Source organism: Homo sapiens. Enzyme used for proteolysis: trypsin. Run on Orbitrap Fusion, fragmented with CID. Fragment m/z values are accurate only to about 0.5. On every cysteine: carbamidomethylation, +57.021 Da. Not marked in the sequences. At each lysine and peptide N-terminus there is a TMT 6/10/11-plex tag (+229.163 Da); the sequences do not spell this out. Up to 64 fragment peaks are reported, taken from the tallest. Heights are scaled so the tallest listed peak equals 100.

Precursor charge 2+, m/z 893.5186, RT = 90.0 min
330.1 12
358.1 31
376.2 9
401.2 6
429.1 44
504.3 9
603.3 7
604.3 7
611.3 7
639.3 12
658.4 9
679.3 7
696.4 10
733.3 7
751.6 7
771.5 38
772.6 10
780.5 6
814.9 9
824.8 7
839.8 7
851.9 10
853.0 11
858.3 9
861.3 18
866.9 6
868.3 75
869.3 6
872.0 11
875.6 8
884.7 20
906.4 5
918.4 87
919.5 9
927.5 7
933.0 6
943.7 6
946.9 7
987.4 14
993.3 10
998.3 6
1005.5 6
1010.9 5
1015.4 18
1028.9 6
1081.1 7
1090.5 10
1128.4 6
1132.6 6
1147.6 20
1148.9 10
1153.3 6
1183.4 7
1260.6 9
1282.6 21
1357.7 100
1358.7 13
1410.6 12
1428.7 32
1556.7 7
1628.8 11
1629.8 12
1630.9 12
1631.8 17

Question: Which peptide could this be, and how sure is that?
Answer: QAPIGGDFPAVQK
Conf.: secure
Not ruled out: none in contention

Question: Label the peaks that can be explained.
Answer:
376.2 y1
504.3 y2
603.3 y3
771.5 y5
918.4 y6
1090.5 y8
1147.6 y9
1260.6 y10
1357.7 y11
1428.7 y12
358.1 b1
429.1 b2
639.3 b4
696.4 b5
868.3 b7
1015.4 b8
1282.6 b11
1410.6 b12
679.3 b5-17
998.3 b8-17
330.1 a1
401.2 a2
611.3 a4
884.7 parent-18^2
772.6 y5 iso1
869.3 b7 iso1
919.5 y6 iso1
1358.7 y11 iso1

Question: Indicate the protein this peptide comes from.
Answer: Dystrophin (DMD, P11532), residues 2831 to 2843.

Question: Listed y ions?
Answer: y1, y2, y3, y5, y6, y8, y9, y10, y11 and y12.

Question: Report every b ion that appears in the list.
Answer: b1, b2, b4, b5, b7, b8, b11 and b12.